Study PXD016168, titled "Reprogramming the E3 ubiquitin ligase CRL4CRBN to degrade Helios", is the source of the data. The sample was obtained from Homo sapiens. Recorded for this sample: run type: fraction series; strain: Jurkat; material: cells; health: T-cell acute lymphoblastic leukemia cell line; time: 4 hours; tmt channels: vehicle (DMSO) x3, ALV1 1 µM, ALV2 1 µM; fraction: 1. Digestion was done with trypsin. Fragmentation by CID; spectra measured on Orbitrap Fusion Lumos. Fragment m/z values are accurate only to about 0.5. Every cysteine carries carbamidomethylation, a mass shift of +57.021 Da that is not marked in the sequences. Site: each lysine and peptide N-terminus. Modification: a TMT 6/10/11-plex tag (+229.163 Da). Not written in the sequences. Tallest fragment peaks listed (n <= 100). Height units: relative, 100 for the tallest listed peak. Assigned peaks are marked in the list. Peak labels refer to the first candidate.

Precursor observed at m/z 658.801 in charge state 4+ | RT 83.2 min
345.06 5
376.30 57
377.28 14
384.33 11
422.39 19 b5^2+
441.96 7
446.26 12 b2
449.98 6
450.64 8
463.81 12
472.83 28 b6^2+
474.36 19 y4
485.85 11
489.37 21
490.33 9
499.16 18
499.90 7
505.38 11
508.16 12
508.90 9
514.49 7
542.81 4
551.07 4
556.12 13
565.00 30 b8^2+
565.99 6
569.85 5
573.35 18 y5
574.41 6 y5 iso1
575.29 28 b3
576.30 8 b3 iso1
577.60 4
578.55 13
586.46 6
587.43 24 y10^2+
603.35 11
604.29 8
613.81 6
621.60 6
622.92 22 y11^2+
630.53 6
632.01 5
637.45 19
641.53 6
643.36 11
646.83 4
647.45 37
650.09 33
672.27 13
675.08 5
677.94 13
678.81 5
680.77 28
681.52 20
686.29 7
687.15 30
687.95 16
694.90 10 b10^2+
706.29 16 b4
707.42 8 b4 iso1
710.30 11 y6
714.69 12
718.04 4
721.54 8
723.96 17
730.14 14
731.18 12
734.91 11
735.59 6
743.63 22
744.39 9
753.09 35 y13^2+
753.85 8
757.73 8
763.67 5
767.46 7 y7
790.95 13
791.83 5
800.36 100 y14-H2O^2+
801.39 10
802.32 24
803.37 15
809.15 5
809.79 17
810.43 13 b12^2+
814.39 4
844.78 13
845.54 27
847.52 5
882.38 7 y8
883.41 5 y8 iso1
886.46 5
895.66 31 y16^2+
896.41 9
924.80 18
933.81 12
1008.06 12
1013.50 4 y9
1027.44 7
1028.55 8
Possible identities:
  TDEMHTALMEACMDGHVEVAR [confident, 99%]
PTMs: only the fixed ones; Formula: C104[13C]4H175N30[15N]O37S4; Monoisotopic mass: 2631.1753 Da; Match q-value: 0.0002; Residues whose order the peaks leave open: T1-D2, A7-L8, M9-E10, E18-R21